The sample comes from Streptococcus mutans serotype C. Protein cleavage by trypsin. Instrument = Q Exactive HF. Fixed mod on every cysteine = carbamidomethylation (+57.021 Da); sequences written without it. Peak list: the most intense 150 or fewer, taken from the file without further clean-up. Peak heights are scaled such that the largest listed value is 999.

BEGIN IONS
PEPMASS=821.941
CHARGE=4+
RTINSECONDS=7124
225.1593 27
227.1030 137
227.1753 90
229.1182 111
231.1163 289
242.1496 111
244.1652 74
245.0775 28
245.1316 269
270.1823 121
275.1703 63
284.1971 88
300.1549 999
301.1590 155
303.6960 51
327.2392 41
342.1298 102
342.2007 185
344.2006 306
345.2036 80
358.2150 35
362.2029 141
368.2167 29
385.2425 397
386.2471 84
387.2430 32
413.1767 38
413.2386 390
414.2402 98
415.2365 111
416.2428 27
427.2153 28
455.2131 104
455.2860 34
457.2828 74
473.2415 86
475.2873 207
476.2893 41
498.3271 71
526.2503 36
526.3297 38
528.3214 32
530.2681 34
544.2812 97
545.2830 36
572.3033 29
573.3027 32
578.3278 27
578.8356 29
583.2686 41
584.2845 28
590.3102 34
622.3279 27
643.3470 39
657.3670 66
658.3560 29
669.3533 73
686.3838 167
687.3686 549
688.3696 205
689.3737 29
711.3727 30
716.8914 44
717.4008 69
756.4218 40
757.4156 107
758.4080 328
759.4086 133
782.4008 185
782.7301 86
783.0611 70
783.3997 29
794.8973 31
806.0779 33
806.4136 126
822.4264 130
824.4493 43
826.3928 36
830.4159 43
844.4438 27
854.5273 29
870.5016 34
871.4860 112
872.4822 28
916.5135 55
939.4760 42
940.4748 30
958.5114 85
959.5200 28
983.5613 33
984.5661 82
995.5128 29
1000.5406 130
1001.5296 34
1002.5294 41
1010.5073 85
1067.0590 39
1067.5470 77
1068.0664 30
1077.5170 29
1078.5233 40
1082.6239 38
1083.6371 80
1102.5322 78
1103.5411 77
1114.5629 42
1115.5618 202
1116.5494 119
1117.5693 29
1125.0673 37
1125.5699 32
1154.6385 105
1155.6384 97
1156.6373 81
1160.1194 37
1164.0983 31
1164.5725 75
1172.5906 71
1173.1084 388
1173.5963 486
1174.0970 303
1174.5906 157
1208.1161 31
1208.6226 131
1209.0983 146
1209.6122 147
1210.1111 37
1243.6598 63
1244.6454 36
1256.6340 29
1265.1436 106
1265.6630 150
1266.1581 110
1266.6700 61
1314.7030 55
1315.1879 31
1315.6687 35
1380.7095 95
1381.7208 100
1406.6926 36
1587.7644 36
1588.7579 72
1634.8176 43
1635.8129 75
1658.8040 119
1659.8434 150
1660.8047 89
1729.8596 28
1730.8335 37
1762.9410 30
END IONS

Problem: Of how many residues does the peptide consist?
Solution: The peptide is 30 residues long.

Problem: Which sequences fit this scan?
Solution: LADIIMVLAPDEIQKDIYKDEIAPN(deam)LSAGK
Confidence: secure, 98%

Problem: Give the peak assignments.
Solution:
227.1753 → int II
229.1182 → int DI
231.1163 → int MV
242.1496 → int IQ
245.0775 → int DE
245.1316 → int IM
275.1703 → y3
284.1971 → int VLA
300.1549 → b3
301.1590 → b3 isotope
342.1298 → int PDE
342.2007 → int DII
344.2006 → int IMV
345.2036 → int IMV isotope
358.2150 → int IIM
362.2029 → y4
385.2425 → a4
386.2471 → a4 isotope
413.2386 → b4
414.2402 → b4 isotope
415.2365 → int MVLA
416.2428 → int MVLA isotope
455.2131 → int PDEI
457.2828 → y5-H2O
473.2415 → int DIIM
475.2873 → y5
476.2893 → y5 isotope
498.3271 → a5
526.3297 → b5
572.3033 → y6-H2O
583.2686 → int PDEIQ
590.3102 → y6
622.3279 → y12++
657.3670 → b6
669.3533 → y7-H2O
687.3686 → y7
688.3696 → y7 isotope
689.3737 → y7 2nd isotope
756.4218 → b7
758.4080 → y8
759.4086 → y8 isotope
782.4008 → y21+++
782.7301 → y21+++ isotope
783.0611 → y21+++ 2nd isotope
783.3997 → y21+++ 3rd isotope
806.0779 → y22+++
871.4860 → y9
872.4822 → y9 isotope
1000.5406 → y10
1002.5294 → y18++
1067.0590 → y19++
1115.5618 → y11
1164.0983 → y21-H2O++
1164.5725 → y21-NH3++
1173.1084 → y21++
1208.6226 → y22++
1243.6598 → y12
1256.6340 → y23-NH3++
1265.1436 → y23++
1314.7030 → y24++
1406.6926 → y13
1634.8176 → y15
1635.8129 → y15 isotope
1762.9410 → y16

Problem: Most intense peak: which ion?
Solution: Identity of m/z 300.1549: b3 - the first 3 residues (LAD), charge 1+.

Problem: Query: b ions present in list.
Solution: b3, b4, b5, b6 and b7.

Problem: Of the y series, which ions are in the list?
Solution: y3, y4, y5, y6, y7, y8, y9, y10, y11, y12, y13, y15, y16, y18, y19, y21, y22, y23 and y24.

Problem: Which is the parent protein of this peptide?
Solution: Ketol-acid reductoisomerase (NADP(+)) (ilvC, Q8DW43), residues 73 to 102.